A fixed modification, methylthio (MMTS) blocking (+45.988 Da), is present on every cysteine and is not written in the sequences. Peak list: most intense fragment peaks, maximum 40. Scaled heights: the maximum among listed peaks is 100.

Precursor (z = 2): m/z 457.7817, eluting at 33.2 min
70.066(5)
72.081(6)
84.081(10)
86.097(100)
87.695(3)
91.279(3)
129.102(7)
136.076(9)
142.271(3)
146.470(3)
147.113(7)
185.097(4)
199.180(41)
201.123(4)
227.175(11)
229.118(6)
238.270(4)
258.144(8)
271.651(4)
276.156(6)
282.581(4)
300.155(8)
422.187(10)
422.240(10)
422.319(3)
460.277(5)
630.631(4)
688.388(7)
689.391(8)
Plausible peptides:
* LIVEAIEK (0.95)
Elemental formula: C42H75N9O13
Monoisotopic mass: 913.5484 Da
Share of listed intensity explained: 75%
Cleavages seen: 4 of 7
Source protein: Enolase (LOC103518187, A0A3Q0JGQ6)
Protein positions: 241-248
Observed mass: 913.549 Da
Order taken from the database: V3-E4, A5-I6
Fragment annotation:
70.066(5) (?)
72.081(6) (imm. V)
84.081(10) (imm. K-NH3)
86.097(100) (imm. L/I)
87.695(3) (?)
91.279(3) (?)
129.102(7) (y1-H2O)
136.076(9) (?)
142.271(3) (?)
146.470(3) (?)
147.113(7) (y1)
185.097(4) (?)
199.180(41) (a2)
201.123(4) (internal VE-CO)
227.175(11) (b2)
229.118(6) (internal VE)
238.270(4) (?)
258.144(8) (y2-H2O)
271.651(4) (?)
276.156(6) (y2)
282.581(4) (?)
300.155(8) (internal VEA)
422.187(10) (?)
422.240(10) (?)
422.319(3) (?)
460.277(5) (y4)
630.631(4) (?)
688.388(7) (y6)
689.391(8) (?)

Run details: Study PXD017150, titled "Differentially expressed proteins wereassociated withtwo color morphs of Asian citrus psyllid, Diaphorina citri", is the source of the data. Sample species: Diaphorina citri. Digest: trypsin. The mass spectrometer was Q Exactive.